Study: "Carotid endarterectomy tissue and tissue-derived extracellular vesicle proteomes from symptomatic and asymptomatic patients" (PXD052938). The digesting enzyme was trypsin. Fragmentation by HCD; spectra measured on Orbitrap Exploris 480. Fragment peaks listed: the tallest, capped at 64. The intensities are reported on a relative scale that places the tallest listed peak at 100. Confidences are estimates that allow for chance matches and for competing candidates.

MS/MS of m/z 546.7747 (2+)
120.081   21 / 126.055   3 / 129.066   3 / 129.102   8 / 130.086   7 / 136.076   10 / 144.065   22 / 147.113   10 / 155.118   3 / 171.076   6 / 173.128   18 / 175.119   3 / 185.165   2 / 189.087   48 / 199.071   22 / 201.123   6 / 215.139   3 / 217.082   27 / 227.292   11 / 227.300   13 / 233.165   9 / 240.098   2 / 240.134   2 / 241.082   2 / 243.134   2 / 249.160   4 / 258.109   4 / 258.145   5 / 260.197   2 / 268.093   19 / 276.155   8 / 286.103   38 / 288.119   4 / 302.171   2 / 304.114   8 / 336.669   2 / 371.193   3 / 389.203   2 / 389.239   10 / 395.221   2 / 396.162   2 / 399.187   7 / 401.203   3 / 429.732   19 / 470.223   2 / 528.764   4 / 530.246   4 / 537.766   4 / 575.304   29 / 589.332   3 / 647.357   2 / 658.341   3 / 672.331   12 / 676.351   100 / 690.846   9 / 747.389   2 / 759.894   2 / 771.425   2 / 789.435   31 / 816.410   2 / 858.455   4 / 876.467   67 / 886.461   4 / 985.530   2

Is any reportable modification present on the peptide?
No reportable modification.

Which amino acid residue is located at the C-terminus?
Lysine, i.e. K.

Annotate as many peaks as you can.
147.113  y1 +K
276.155  y2 +E
389.239  y3 +L
575.304  y5 +GE
676.351  y6 +T
789.435  y7 +I
395.221  y7²⁺
876.467  y8 +S
217.082  b2 +DT
304.114  b3 +S
129.102  y1-H2O
130.086  y1-NH3
258.145  y2-H2O
658.341  y6-H2O
771.425  y7-H2O
858.455  y8-H2O
429.732  y8-H2O²⁺
199.071  b2-H2O
286.103  b3-H2O
399.187  b4-H2O
189.087  a2
537.766  p-H2O²⁺
173.128  internal-SI-CO
201.123  internal-SI
215.139  internal-IT
243.134  internal-EL
288.119  internal-TGE
302.171  internal-TSI
401.203  internal-ITGE

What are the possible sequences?
DTSITGELEK
Confidence in the match: very strong

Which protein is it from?
Myosin-11 (MYH11, P35749), residues 207 to 216.

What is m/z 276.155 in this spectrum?
Ion: y2. m/z: 276.155. Corresponds to the last 2 residues (EK), charge 1+.

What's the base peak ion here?
m/z 676.351 is identified as y6, representing the last 6 residues (TGELEK), charge 1+.

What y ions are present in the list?
y1, y2, y3, y5, y6, y7 and y8.